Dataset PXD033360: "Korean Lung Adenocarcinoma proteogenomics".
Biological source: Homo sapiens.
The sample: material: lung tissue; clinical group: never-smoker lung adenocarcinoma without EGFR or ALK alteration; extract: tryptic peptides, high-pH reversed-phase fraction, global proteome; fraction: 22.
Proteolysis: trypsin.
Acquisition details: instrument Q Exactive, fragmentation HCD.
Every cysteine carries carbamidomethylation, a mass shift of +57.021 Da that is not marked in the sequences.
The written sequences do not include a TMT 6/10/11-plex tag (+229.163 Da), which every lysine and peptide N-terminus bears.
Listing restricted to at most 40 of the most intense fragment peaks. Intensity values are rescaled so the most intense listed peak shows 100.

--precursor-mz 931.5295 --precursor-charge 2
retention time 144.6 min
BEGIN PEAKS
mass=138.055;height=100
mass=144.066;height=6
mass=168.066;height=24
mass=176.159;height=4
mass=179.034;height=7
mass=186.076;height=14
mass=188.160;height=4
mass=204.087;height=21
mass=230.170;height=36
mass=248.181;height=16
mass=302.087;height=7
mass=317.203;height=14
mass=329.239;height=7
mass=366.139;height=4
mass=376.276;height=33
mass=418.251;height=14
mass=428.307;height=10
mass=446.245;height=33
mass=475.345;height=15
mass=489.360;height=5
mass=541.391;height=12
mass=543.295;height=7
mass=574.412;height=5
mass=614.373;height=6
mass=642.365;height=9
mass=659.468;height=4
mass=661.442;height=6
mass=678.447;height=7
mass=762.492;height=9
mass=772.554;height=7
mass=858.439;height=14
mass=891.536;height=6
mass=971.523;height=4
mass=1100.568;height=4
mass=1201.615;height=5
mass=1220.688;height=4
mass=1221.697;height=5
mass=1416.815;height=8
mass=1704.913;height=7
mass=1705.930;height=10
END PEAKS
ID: SEPVSEIETSVVK - very strong
Modified residues: only the fixed ones
Mass error: -0.3 ppm
Share of listed intensity explained: 46%
Cleavages seen: 11 of 12
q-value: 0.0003
Organism: Homo sapiens
Precursor neutral mass: 1861.044 Da
Order taken from the database: S5-E6
Ions assigned:
- 230.170: intact tag
- 317.203: b1+
- 376.276: y1+
- 418.251: a2+
- 446.245: b2+
- 475.345: y2+
- 543.295: b3+
- 574.412: y3+
- 614.373: a4+
- 642.365: b4+
- 661.442: y4+
- 762.492: y5+
- 858.439: b6+
- 891.536: y6+
- 971.523: b7+
- 1100.568: b8+
- 1201.615: b9+
- 1220.688: y9+
- 1221.697: y9+ isotope
- 1416.815: y11+